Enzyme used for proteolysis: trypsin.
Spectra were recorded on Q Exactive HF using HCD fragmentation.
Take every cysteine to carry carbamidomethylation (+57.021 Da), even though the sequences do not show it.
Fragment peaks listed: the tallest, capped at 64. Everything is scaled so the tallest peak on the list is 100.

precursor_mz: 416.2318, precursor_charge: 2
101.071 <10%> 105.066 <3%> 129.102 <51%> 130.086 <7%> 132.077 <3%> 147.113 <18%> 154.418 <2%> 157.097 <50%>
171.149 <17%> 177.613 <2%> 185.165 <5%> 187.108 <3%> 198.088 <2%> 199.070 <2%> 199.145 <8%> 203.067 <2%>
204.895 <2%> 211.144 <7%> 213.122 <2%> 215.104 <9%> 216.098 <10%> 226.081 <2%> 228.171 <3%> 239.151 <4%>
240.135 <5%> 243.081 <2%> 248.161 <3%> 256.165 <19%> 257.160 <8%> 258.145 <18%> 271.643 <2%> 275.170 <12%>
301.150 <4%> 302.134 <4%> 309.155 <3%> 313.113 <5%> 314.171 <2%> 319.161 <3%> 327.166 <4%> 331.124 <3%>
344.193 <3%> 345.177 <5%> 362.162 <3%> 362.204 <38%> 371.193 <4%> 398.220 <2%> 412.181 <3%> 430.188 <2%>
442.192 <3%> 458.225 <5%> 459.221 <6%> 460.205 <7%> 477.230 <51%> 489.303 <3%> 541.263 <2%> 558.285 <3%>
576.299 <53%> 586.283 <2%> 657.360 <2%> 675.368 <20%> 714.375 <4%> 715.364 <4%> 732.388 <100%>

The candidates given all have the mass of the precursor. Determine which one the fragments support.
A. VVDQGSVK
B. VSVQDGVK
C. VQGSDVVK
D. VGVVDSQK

Choice D (VGVVDSQK). Totals of matched b and y ions: 5 for A, 4 for B, 3 for C and 9 for D.

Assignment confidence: 99%
Peak annotations: 732.388 y7, 576.299 y5, 129.102 a2, 477.230 y4, 157.097 b2, 362.204 y3, 675.368 y6, 256.165 b3, 147.113 y1, 258.145 y2-17, 171.149 int. VV-28, 275.170 y2, 101.071 imm. Q, 216.098 int. SQ, 215.104 int. VD, 257.160 y2-18, 199.145 int. VV, 130.086 y1-17, 460.205 y4-17, 459.221 y4-18, 313.113 int. DSQ-18, 345.177 y3-17, 302.134 int. VDS, 715.364 y7-17, 714.375 y7-18, 371.193 int. GVVD, 187.108 int. VD-28, 331.124 int. DSQ, 228.171 a3, 344.193 y3-18, 558.285 y5-18, 198.088 int. SQ-18, 314.171 int. VVD, 657.360 y6-18, 203.067 int. DS